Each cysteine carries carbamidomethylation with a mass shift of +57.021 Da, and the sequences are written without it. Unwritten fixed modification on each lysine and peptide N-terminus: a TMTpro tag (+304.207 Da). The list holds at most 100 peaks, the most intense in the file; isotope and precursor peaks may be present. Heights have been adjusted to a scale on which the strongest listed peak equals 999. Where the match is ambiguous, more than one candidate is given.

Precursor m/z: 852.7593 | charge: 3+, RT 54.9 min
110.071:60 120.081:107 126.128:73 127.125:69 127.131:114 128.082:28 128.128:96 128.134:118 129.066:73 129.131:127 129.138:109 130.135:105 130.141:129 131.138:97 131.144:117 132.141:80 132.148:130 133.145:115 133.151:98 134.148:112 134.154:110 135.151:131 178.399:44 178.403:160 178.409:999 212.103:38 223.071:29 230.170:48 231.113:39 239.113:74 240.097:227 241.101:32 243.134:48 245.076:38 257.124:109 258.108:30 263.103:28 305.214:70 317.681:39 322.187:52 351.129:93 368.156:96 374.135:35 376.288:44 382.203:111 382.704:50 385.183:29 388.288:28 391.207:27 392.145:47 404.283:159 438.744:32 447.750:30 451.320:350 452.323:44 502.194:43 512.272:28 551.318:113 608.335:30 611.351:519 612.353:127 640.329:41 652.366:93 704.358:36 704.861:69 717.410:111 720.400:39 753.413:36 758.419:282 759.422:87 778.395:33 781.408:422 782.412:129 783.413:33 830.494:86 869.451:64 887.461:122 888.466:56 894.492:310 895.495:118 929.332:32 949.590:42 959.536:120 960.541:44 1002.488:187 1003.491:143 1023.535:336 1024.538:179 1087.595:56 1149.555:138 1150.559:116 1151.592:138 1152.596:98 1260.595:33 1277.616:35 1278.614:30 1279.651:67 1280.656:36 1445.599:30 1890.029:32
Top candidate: VM[Oxidation]TELEQQQFDEFCK (0.99)
Modifications: oxidation on M2 | Elemental formula: C99[13C]14H176N22[15N]4O36S2 | Calculated monoisotopic mass: 2555.2533 Da | Bonds covered: 14 of 14 | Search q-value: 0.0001
Peak identities: 451.320 -> y1, 611.351 -> y2, 758.419 -> y3, 887.461 -> y4, 1002.488 -> y5, 1149.555 -> y6, 1277.616 -> y7, 404.283 -> b1, 551.318 -> b2, 652.366 -> b3, 781.408 -> b4, 894.492 -> b5, 1023.535 -> b6, 1151.592 -> b7, 1279.651 -> b8, 869.451 -> y4-H2O, 1260.595 -> y7-NH3, 717.410 -> b4-CH4SO, 830.494 -> b5-CH4SO, 959.536 -> b6-CH4SO, 1087.595 -> b7-CH4SO, 376.288 -> a1, 753.413 -> a4, 240.097 -> int. EQ-H2O, 243.134 -> int. EL, 245.076 -> int. DE, 257.124 -> int. QQ, 258.108 -> int. EQ, 263.103 -> int. FD, 374.135 -> int. FDE-H2O, 385.183 -> int. QQQ, 392.145 -> int. FDE, 120.081 -> F immonium, 305.214 -> cleaved tag, 126.128 -> tag reporter, 127.125 -> tag reporter, 127.131 -> tag reporter, 128.128 -> tag reporter, 128.134 -> tag reporter, 129.131 -> tag reporter, 129.138 -> tag reporter, 130.135 -> tag reporter, 130.141 -> tag reporter, 131.138 -> tag reporter, 131.144 -> tag reporter, 132.141 -> tag reporter, 132.148 -> tag reporter, 133.145 -> tag reporter, 133.151 -> tag reporter, 134.148 -> tag reporter, 134.154 -> tag reporter, 135.151 -> tag reporter, 241.101 -> int. EQ-H2O 13C, 452.323 -> y1 13C, 612.353 -> y2 13C, 759.422 -> y3 13C, 782.412 -> b4 13C, 783.413 -> b4 13C2, 888.466 -> y4 13C, 895.495 -> b5 13C, 960.541 -> b6-CH4SO 13C, 1003.491 -> y5 13C, 1024.538 -> b6 13C, 1150.559 -> y6 13C, 1152.596 -> b7 13C, 1278.614 -> y7 13C, 1280.656 -> b8 13C

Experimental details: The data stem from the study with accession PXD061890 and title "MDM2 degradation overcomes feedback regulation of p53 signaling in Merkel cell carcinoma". The sample is from Homo sapiens. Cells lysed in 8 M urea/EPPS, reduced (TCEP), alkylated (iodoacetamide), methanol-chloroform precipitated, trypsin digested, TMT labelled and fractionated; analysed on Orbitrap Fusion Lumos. Proteolysis: trypsin. Acquisition: HCD on Orbitrap Fusion Lumos.